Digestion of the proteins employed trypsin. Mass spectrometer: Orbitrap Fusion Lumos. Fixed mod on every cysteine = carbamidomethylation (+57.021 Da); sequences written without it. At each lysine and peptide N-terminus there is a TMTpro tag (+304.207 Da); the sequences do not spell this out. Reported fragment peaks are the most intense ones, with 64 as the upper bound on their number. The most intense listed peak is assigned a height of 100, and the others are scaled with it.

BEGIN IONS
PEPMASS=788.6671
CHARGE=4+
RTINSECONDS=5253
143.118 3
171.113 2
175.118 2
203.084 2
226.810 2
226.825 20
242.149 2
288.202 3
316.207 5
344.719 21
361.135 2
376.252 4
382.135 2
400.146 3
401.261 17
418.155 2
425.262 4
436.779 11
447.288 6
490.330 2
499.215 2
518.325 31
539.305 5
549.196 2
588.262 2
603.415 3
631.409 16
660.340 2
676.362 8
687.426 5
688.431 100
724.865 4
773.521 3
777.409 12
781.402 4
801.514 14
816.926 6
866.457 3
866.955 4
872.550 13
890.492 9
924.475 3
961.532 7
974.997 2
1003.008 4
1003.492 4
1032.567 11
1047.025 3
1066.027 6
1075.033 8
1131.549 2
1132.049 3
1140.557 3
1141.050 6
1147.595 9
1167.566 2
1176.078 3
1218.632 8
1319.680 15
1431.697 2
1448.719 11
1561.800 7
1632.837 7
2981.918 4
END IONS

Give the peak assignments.
y1 175.12
y2 288.20
y3 425.26
y4 539.31
y5 676.36
y6 777.41
y7 890.49
y8 961.53
y9 1032.57
y10 1147.60
y11 1218.63
y12 1319.68
y12++ 660.34
y13 1448.72
y13++ 724.87
y14 1561.80
y14++ 781.40
y15 1632.84
y15++ 816.93
y16++ 866.46
y19++ 1003.01
y21++ 1075.03
y22++ 1140.56
y23++ 1176.08
b1 376.25
b2 447.29
b3 518.33
b4 631.41
b5 688.43
b6 801.51
b7 872.55
y13-NH3 1431.70
y21-H2O++ 1066.03
y22-H2O++ 1131.55
y22-NH3++ 1132.05
y23-NH3++ 1167.57
a3 490.33
a4 603.42
a6 773.52
internal IG-CO 143.12
internal IG 171.11
internal AM 203.08
internal AIG 242.15
internal SGTD 361.14
y16++ M+1 866.96
y22++ M+1 1141.05

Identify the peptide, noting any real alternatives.
1) AAAIGIAMGSGTDVALETADAALTHNHLR [0.99]